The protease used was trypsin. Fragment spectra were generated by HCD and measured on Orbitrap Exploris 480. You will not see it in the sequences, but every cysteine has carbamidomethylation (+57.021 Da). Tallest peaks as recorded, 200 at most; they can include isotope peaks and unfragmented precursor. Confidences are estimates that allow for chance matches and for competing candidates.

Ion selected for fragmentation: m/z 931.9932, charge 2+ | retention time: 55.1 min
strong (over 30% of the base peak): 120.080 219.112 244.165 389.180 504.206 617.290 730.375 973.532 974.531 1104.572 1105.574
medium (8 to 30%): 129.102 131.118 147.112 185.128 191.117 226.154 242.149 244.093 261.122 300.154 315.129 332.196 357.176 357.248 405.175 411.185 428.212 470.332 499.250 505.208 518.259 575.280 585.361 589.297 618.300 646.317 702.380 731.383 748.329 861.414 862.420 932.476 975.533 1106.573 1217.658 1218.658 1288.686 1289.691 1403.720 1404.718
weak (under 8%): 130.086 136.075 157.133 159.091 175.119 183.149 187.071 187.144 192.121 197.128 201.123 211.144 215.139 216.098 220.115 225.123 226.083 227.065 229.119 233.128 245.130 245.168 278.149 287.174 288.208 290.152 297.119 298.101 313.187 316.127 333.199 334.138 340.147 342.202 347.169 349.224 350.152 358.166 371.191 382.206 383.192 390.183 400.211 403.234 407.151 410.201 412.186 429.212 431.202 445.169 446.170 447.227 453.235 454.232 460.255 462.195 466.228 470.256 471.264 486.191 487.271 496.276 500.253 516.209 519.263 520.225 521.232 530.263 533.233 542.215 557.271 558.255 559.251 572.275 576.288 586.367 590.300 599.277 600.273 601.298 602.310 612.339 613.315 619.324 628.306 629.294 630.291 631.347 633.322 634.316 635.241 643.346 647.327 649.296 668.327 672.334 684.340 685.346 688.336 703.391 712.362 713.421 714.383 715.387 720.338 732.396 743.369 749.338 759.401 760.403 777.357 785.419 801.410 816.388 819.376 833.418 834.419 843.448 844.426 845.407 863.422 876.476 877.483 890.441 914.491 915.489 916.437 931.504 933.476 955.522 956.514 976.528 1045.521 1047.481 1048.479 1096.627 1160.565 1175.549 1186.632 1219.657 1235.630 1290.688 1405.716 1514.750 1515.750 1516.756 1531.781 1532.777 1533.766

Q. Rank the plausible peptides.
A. FAIQDALMPYQDLLPK [secure, 99%]

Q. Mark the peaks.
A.
120.080 immonium F
129.102 y1-H2O
130.086 y1-NH3
136.075 immonium Y
147.112 y1
157.133 internal-AI-CO
183.149 internal-LP-CO
185.128 internal-AI
187.071 internal-DA
191.117 a2
192.121 a2 13C
201.123 internal-DL-CO
211.144 internal-LP
216.098 internal-QD-CO
219.112 b2
220.115 b2 13C
226.154 y2-H2O
229.119 internal-DL
233.128 internal-PY-CO
242.149 internal-IQ
244.093 internal-QD
244.165 y2
245.130 internal-LM
245.168 y2 13C
261.122 internal-PY
300.154 internal-DAL
313.187 internal-AIQ
315.129 internal-QDA
332.196 b3
333.199 b3 13C
342.202 internal-DLL
357.176 internal-IQD
357.248 y3
389.180 internal-PYQ
390.183 internal-PYQ 13C
428.212 internal-AIQD
429.212 internal-AIQD 13C
460.255 b4
470.256 internal-QDLL
470.332 y4
487.271 y8++
504.206 internal-PYQD
505.208 internal-PYQD 13C
520.225 internal-MPYQ
557.271 b5-H2O
558.255 b5-NH3
575.280 b5
576.288 b5 13C
585.361 y5
586.367 y5 13C
617.290 internal-PYQDL
618.300 internal-PYQDL 13C
628.306 b6-H2O
629.294 b6-NH3
646.317 b6
647.327 b6 13C
713.421 y6
730.375 internal-PYQDLL
731.383 internal-PYQDLL 13C
759.401 b7
760.403 b7 13C
876.476 y7
877.483 y7 13C
890.441 b8
955.522 y8-H2O
956.514 y8-NH3
973.532 y8
974.531 y8 13C
975.533 y8 13C2
976.528 y8 13C3
1104.572 y9
1105.574 y9 13C
1106.573 y9 13C2
1217.658 y10
1218.658 y10 13C
1219.657 y10 13C2
1288.686 y11
1289.691 y11 13C
1290.688 y11 13C2
1403.720 y12
1404.718 y12 13C
1405.716 y12 13C2
1514.750 y13-NH3
1515.750 y13-NH3 13C
1516.756 y13-NH3 13C2
1531.781 y13
1532.777 y13 13C

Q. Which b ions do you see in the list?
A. b2, b3, b4, b5, b6, b7 and b8.

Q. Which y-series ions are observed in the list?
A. y1, y2, y3, y4, y5, y6, y7, y8, y9, y10, y11, y12 and y13.

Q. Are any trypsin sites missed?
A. Missed cleavages: none.

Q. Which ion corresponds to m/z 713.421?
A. The signal at m/z 713.421 corresponds to y6, namely the last 6 residues (QDLLPK), charge 1+.